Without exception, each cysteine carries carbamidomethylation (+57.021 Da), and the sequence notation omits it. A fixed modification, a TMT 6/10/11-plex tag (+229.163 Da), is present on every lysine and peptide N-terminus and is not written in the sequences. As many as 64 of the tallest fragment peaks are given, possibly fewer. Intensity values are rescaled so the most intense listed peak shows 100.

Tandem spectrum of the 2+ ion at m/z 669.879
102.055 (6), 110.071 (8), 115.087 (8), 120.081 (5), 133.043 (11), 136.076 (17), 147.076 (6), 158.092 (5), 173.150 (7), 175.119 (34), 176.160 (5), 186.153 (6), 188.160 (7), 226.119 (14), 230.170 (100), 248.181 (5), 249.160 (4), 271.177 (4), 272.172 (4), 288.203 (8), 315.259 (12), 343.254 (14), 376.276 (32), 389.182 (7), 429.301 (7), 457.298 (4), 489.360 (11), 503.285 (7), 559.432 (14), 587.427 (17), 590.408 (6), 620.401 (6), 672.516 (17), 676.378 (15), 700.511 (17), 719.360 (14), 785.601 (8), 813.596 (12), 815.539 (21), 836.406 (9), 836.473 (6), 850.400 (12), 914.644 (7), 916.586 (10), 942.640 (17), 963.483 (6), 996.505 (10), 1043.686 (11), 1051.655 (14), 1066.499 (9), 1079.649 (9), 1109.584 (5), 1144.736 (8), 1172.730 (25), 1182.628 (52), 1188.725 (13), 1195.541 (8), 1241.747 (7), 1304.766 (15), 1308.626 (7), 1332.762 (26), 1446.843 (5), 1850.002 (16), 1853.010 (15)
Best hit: LCSEMLK 98%
Molecular formula: C52[13C]8H105N11[15N]2O16S2; Calculated monoisotopic mass: 1337.7453 Da; Share of listed intensity explained: 30%; Bond coverage: 5 of 6; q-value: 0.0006; Protein: Acyl-CoA dehydrogenase family member 10 (ACAD10, Q6JQN1); Species: Homo sapiens; Neutral mass: 1337.743 Da; Residues the ladder does not order: S3-E4
Fragment assignments: Imm-E = 102.055; Imm-C(cam) = 133.043; intact tag = 230.170; a1 = 315.259; b1 = 343.254; y1 = 376.276; y2 = 489.360; b2 = 503.285; y3 = 620.401; b4 = 719.360; y5 = 836.473; b5 = 850.400; b6 = 963.483; y6 = 996.505

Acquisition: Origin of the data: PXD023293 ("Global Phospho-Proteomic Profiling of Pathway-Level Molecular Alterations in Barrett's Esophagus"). The sample was obtained from Homo sapiens. Recorded for this sample: material: esophageal biopsy; multiplexed: Barrett's esophagus, paired adjacent normal and non-Barrett's control biopsies. Enzyme used for proteolysis: trypsin. Source instrument: Q Exactive HF-X. Charge deconvolution was applied to those fragments whose charge was readable.